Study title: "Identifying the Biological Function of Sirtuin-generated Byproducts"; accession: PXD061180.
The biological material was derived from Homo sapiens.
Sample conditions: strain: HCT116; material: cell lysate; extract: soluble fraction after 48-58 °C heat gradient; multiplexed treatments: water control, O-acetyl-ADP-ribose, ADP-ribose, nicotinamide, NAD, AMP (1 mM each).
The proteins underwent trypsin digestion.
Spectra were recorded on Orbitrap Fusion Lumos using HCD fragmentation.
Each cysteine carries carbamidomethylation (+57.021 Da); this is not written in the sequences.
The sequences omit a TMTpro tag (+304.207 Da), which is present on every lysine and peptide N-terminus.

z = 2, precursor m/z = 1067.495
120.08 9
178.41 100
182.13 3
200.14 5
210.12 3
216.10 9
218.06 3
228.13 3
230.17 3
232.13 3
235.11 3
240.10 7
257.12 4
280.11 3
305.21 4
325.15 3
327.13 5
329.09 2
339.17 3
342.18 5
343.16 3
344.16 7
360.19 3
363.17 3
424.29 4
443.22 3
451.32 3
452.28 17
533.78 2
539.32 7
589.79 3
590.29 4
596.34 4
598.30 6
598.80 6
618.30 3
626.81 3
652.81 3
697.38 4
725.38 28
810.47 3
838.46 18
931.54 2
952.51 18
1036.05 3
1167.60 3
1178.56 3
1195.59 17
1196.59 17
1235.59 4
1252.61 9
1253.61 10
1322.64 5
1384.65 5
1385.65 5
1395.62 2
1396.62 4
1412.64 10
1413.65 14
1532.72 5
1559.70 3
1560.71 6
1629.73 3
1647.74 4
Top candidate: FSGELNNEGCFSQQVN
Conf.: 0.99
Elemental formula: C84[13C]7H137N23[15N]2O32S | Calculated mass: 2132.9758 Da | Explained intensity: 53% | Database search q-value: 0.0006 | Protein: Alpha-2-macroglobulin (A2M, Q7SIH1) | Observed mass: 2132.975 Da | Cleavage: one end was not made by the enzyme | Order taken from the database: N7-E8, S12-Q13, V15-N16
Ion assignments:
120.08 → immonium F
232.13 → y2
305.21 → tag ion
342.18 → y3-H2O
343.16 → y3-NH3
344.16 → internal-SQQ
360.19 → y3
363.17 → internal-FSQ
424.29 → a1
443.22 → internal-SQQV
452.28 → b1
539.32 → b2
596.34 → b3
697.38 → a4
725.38 → b4
810.47 → a5
838.46 → b5
952.51 → b6
1167.60 → a8
1178.56 → b8-NH3
1195.59 → b8
1196.59 → b8 13C
1235.59 → b9-NH3
1252.61 → b9
1253.61 → b9 13C
1384.65 → a10
1385.65 → a10 13C
1395.62 → b10-NH3
1396.62 → b10-NH3 13C
1412.64 → b10
1413.65 → b10 13C
1559.70 → b11